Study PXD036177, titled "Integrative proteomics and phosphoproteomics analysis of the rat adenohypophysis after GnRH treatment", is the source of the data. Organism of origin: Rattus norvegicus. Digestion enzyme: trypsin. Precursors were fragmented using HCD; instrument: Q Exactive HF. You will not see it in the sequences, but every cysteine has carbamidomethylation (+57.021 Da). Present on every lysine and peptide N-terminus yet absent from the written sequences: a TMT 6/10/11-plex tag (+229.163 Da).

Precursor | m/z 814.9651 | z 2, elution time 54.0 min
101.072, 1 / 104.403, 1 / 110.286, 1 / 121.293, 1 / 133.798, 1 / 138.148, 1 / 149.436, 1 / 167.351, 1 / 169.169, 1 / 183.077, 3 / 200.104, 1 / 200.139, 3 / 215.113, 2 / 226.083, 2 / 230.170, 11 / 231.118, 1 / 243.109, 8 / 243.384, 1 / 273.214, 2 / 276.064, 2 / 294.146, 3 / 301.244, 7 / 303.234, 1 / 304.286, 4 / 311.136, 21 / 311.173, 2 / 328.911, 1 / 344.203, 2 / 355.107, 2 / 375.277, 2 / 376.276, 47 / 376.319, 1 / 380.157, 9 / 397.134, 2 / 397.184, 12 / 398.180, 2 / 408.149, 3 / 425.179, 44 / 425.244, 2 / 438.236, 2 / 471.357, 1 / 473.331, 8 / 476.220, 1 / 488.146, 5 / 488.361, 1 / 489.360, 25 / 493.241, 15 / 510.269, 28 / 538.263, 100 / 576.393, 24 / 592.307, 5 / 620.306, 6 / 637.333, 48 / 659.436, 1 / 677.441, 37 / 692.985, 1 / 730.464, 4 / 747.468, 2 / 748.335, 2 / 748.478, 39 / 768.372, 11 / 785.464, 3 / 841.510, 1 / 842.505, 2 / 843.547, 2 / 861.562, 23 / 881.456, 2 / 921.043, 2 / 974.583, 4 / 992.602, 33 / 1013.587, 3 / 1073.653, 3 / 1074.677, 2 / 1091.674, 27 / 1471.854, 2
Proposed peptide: FEMMLALTSK [medium]; alternatively FEMMLATLSK [very low]
The peaks leave doubt about the order of one residue pair.
Peak annotations under the best match:
intact tag 230.17
y(1) 376.28
y(4)-H2O 659.44
y(4) 677.44
y(5)-H2O 730.46
y(5) 748.48
b(4) 768.37
y(6)-H2O 843.55
y(6) 861.56
b(5) 881.46
y(7)-H2O 974.58
y(7) 992.60